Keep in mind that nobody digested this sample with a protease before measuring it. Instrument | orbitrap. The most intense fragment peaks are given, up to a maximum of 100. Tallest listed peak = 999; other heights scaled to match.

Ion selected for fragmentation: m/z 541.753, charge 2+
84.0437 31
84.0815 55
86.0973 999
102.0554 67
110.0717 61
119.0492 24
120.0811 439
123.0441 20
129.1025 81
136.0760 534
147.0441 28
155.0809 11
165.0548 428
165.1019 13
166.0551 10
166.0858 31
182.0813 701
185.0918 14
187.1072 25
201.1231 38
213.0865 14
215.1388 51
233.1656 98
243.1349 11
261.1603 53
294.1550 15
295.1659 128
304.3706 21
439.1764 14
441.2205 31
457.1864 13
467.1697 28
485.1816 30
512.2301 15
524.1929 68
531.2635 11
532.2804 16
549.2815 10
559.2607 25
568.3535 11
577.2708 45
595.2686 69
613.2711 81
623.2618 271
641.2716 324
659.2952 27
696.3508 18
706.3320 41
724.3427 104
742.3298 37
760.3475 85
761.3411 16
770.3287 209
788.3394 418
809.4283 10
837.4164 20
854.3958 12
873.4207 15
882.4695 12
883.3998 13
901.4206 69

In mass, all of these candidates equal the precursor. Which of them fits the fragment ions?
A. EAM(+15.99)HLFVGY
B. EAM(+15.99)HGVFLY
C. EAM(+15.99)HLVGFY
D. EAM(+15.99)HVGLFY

Answer: B (EAM(+15.99)HGVFLY). The b and y ions that match come to 3 for A, 6 for B, 3 for C and 4 for D.

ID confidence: 0.98
Labelled peaks: y1 +Y at 182.0813 | y2 +L at 295.1659 | b4 at 485.1816 | b6 +GV at 641.2716 | b7 +F at 788.3394 | b8 +L at 901.4206 | b4-H2O at 467.1697 | b5-H2O at 524.1929 | b6-CH4SO at 577.2708 | b6-H2O at 623.2618 | b7-CH4SO at 724.3427 | b7-H2O at 770.3287 | a1 at 102.0554 | a4 at 457.1864 | a7 at 760.3475 | int(FL-CO) at 233.1656 | int(FL) at 261.1603 | int(HGV) at 294.1550 | immonium E-H2O at 84.0437 | immonium L/I at 86.0973 | immonium H at 110.0717 | immonium F at 120.0811 | immonium Y at 136.0760